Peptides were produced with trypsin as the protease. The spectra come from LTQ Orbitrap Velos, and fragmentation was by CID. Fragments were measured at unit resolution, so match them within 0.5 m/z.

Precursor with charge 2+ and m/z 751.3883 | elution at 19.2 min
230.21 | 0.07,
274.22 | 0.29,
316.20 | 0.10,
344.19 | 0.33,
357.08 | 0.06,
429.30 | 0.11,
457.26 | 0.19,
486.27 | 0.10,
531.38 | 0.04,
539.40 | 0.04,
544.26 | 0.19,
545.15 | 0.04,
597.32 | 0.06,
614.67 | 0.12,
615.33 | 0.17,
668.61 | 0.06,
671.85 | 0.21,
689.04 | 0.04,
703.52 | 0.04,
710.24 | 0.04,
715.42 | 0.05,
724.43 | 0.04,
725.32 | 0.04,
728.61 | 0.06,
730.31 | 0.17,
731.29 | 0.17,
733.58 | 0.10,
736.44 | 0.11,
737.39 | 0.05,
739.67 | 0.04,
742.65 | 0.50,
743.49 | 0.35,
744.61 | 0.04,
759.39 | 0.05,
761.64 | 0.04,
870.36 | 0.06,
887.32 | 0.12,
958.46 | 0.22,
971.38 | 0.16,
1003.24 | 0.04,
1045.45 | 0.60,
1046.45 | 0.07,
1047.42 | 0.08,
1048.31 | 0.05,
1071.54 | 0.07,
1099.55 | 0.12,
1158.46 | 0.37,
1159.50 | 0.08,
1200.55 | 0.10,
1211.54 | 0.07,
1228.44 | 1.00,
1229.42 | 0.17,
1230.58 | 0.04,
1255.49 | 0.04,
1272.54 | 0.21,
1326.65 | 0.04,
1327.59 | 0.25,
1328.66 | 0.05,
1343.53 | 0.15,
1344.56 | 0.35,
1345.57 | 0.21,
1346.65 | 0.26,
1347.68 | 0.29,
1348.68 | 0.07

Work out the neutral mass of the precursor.
Computed: 1500.762 Da. Method: (m/z − 1.00728) × 2.

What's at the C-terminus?
R (arginine).

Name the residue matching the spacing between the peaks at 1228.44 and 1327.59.
The observed gap, 99.15, agrees with the residue mass of valine (V), 99.07.

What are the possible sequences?
(+229.16)-NLSAQC(+125.05)QEVR (secure)

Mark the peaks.
274.22 = y2 | 316.20 = a1 | 344.19 = b1 | 429.30 = a2 | 457.26 = b2 | 531.38 = y4 | 544.26 = b3 | 545.15 = b3 isotope | 597.32 = b4-18 | 615.33 = b4 | 715.42 = a5 | 725.32 = b5-18 | 742.65 = precursor-18^2 | 759.39 = y5 | 870.36 = y6-17 | 887.32 = y6 | 958.46 = y7 | 971.38 = b6 | 1045.45 = y8 | 1046.45 = y8 isotope | 1071.54 = a7 | 1099.55 = b7 | 1158.46 = y9 | 1159.50 = y9 isotope | 1200.55 = a8 | 1211.54 = b8-17 | 1228.44 = b8 | 1229.42 = b8 isotope | 1327.59 = b9 | 1328.66 = b9 isotope